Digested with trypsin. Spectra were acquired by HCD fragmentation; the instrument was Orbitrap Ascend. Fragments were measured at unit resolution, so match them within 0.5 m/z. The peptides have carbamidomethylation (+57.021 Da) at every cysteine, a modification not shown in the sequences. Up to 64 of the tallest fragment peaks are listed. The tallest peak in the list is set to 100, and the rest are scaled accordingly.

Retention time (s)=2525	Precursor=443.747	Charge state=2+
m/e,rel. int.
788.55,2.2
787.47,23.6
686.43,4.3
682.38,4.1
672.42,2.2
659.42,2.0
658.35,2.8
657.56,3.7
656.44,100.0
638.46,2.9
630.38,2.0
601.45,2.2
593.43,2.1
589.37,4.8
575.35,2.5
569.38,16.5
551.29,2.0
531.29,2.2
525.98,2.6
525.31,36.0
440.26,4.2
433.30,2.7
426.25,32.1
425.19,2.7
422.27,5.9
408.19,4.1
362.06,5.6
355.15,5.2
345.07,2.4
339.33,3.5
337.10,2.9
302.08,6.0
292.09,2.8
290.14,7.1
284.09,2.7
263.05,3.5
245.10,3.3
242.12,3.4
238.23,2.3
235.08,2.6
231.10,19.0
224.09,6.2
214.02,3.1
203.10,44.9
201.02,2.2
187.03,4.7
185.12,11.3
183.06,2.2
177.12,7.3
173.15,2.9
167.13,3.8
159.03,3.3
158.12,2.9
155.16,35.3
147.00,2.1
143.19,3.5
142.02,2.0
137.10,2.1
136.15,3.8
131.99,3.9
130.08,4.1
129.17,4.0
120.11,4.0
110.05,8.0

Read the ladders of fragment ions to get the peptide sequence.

The precursor ion at m/z 443.747 carries charge 2+, so its neutral mass is 885.479 Da.

y ladder, read from the C-terminal end, beginning with water plus a proton (19.018):
y 185.12: +166.10 = an unresolved gap
y 242.12: +57.00 = G
y 355.15: +113.03 = L/I
y 426.25: +71.10 = A
y 525.31: +99.06 = V
y 656.44: +131.13 = M
y 787.47: +131.03 = M
How far from the last y ion to MH+? 99.02 = V

b series, read from the N-terminus, starting from a proton (1.007):
b2 231.10: +230.09 = a gap (could be D + D, or E + T, or M + V, in either order)
b3 362.06: +130.96 = M

These steps get as far as VMMVALG[166.10 Da], leaving the gaps open. I and L are not distinguished.

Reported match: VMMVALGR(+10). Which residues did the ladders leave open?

166.10 = R(+10) (calculated 166.109)
The whole peptide comes to 885.480 Da, against 885.479 measured.

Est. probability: 0.99
Annotated peaks: 167.13 [y1-H2O] | 185.12 [y1] | 203.10 [a2] | 224.09 [y2-H2O] | 231.10 [b2] | 242.12 [y2] | 355.15 [y3] | 362.06 [b3] | 426.25 [y4] | 525.31 [y5] | 656.44 [y6] | 657.56 [y6 13C] | 787.47 [y7] | 788.55 [y7 13C]